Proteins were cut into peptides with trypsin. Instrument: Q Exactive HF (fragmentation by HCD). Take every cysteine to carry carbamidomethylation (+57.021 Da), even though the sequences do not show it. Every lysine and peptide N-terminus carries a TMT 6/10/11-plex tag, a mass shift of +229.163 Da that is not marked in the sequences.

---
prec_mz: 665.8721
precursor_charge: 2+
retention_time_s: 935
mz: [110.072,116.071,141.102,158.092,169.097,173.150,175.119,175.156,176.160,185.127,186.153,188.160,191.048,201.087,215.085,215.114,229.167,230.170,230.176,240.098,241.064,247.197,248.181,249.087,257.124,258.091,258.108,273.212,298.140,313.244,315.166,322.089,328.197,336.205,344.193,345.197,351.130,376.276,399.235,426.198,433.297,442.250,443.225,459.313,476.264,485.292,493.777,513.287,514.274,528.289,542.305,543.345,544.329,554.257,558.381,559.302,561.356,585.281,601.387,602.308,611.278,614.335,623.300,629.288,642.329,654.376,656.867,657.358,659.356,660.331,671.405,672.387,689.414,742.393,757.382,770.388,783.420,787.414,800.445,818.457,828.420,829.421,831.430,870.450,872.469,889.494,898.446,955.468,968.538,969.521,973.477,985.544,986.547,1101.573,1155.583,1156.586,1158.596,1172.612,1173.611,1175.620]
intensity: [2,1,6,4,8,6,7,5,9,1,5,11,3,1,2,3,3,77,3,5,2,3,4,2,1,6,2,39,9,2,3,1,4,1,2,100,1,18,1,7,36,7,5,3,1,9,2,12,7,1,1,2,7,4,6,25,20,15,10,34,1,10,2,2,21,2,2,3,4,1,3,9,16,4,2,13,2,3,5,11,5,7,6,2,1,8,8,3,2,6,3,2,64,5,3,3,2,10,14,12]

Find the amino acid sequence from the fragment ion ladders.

Taking the precursor at m/z 665.8721 with its charge of 2+, we get a neutral mass of 1329.730 Da.

Take water plus a proton (19.018) as the start and read the y series from the C-terminus:
y1 376.276: +357.258 = K(+229.16)
y2 433.297: +57.021 = G
y3 561.356: +128.059 = Q
y4 689.414: +128.058 = Q
y5 818.457: +129.043 = E
y6 889.494: +71.037 = A
y7 986.547: +97.053 = P
Last y -> MH+ (whole peptide): 344.19 = D with the terminal +229.16

Starting from a proton (1.007), the b series reads from the N-terminus:
b1 345.197: +344.190 = D with the terminal +229.16
b2 442.250: +97.053 = P
b3 513.287: +71.037 = A
b4 642.329: +129.042 = E
b5 770.388: +128.059 = Q
b6 898.446: +128.058 = Q
b7 955.468: +57.022 = G
MH+ minus water minus the last b ion: 357.26 = K(+229.16)

Peptide: DPAEQQGK | calculated mass: 1329.729 Da.

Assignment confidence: 0.99
Assignments: 345.197 (b1), 230.170 (cleaved tag), 986.547 (y7), 433.297 (y2), 642.329 (b4), 561.356 (y3), 376.276 (y1), 689.414 (y4), 770.388 (b5), 513.287 (b3), 818.457 (y5), 614.335 (a4), 298.140 (internal-PAE), 672.387 (y4-NH3), 485.292 (a3), 889.494 (y6), 169.097 (internal-PA), 898.446 (b6), 544.329 (y3-NH3), 442.250 (b2), 426.198 (internal-PAEQ), 141.102 (internal-PA-CO), 969.521 (y7-NH3), 800.445 (y5-H2O), 240.098 (internal-EQ-H2O), 554.257 (internal-PAEQQ), 742.393 (a5), 955.468 (b7), 657.358 (p-NH3++), 671.405 (y4-H2O), 968.538 (y7-H2O), 870.450 (a6), 493.777 (y7++), 258.108 (internal-EQ), 543.345 (y3-H2O), 656.867 (p-H2O++), 257.124 (internal-QQ), 201.087 (internal-AE), 611.278 (internal-PAEQQG), 872.469 (y6-NH3)